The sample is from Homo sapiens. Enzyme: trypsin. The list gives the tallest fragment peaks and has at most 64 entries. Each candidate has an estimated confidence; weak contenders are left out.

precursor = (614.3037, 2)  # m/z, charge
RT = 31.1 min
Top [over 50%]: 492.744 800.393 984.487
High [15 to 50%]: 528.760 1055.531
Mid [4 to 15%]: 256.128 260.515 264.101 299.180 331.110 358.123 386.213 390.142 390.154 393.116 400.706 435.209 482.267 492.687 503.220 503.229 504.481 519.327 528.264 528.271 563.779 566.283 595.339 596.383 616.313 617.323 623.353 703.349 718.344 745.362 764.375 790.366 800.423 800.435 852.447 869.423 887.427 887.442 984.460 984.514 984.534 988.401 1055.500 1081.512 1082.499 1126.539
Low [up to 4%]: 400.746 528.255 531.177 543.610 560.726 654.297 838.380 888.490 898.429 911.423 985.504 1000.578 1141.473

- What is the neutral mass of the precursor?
  Using (m/z − 1.00728) × 2, the mass is 1226.593 Da.

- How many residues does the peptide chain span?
  Residue count: 11.

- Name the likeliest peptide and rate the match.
  * TAAPSPSLLY[+79.9663]K: firm

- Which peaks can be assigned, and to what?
  256.13	internal APS
390.14	y2
400.71	y6++
435.21	y7-H2O++
492.74	y8++
503.23	y3
528.26	y9++
563.78	y10++
616.31	y4
654.30	internal PSLLY[+79.9663]
703.35	y5
800.39	y6
869.42	y7-H2O
887.43	y7
984.49	y8
1055.53	y9
1081.51	b10
1126.54	y10

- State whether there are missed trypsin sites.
  Zero.

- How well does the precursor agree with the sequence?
  The calculated m/z comes out at 614.3047, for an error of -1.6 ppm.

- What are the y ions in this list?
  y2, y3, y4, y5, y6, y7, y8, y9 and y10.

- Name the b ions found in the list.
  b10.